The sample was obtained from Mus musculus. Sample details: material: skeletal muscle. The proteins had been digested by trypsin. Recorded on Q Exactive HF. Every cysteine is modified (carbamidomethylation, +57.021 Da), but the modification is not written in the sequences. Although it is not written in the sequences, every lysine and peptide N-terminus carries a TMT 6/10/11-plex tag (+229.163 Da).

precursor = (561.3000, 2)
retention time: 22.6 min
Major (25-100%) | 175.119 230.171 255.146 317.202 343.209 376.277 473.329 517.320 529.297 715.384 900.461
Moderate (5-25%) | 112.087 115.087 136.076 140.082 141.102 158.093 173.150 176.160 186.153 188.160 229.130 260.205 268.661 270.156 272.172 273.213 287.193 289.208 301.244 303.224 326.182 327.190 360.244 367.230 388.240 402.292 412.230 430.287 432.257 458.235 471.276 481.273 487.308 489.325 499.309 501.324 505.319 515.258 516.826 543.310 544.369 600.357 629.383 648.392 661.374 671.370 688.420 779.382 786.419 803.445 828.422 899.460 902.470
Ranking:
#1 SLSM[+15.9949]DAPR (prob. 0.99)
Modified residues: oxidation on M4
Molecular formula: C43[13C]4H81N12[15N]O16S
Backbone bonds with an ion: 7 of 7
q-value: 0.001
Precursor neutral mass: 1120.585 Da
Order not fixed by the main ion series: none
What each peak is: 112.087 is immonium R-NH3, 158.093 is y1-NH3, 175.119 is y1, 230.171 is whole tag, 255.146 is y2-NH3, 272.172 is y2, 289.208 is a1, 317.202 is b1, 326.182 is y3-NH3, 343.209 is y3, 402.292 is a2, 430.287 is b2, 458.235 is y4, 489.325 is a3, 499.309 is b3-H2O, 517.320 is b3, 529.297 is p-CH4SO++, 600.357 is b4-CH4SO, 715.384 is b5-CH4SO, 779.382 is b5, 786.419 is b6-CH4SO